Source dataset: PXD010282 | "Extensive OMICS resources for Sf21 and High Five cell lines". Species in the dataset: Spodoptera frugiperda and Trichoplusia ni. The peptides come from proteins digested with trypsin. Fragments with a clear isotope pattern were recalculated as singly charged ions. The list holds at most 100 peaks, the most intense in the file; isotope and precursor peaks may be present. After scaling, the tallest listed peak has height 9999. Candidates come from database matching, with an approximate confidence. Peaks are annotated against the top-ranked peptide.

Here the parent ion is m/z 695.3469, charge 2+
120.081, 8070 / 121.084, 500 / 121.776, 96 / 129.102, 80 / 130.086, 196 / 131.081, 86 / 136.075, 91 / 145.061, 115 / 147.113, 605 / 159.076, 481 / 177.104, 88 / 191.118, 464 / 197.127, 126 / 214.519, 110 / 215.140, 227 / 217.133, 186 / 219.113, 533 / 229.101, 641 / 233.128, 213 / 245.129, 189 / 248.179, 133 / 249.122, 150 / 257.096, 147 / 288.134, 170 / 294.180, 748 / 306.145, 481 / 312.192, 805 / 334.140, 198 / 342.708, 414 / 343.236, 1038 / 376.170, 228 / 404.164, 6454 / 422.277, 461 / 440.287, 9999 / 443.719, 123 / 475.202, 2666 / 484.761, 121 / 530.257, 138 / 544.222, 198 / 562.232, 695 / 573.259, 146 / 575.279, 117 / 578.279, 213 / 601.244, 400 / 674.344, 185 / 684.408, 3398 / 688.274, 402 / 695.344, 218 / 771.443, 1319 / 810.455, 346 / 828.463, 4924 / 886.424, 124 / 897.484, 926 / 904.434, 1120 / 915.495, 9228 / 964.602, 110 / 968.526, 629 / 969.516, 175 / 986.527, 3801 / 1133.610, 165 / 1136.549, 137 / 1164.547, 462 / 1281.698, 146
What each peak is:
147.113  y1 +K
343.236  y3 +PV
440.287  y4 +P
684.408  y6 +PF
342.708  y6++
771.443  y7 +S
828.463  y8 +G
915.495  y9 +S
986.527  y10 +A
1133.610  y11 +F
257.096  b2 +C[Pyro-carbamidomethyl]I
404.164  b3 +F
475.202  b4 +A
562.232  b5 +S
129.102  y1-H2O
130.086  y1-NH3
422.277  y4-H2O
810.455  y8-H2O
897.484  y9-H2O
968.526  y10-H2O
969.516  y10-NH3
484.761  y10-H2O++
544.222  b5-H2O
601.244  b6-H2O
688.274  b7-H2O
229.101  a2
376.170  a3
695.344  prec++
131.081  int AS-CO
145.061  int SG
159.076  int AS
191.118  int FA-CO
197.127  int PV
217.133  int PF-CO
219.113  int FA
245.129  int PF
288.134  int FAS-H2O
294.180  int PPV
306.145  int FAS
120.081  immonium F
121.084  immonium F iso1
Interpretation: C[Pyro-carbamidomethyl]IFASGSPFPPVK
Probability correct: 75%
Could also be: nothing close
Neutral mass: 1388.679 Da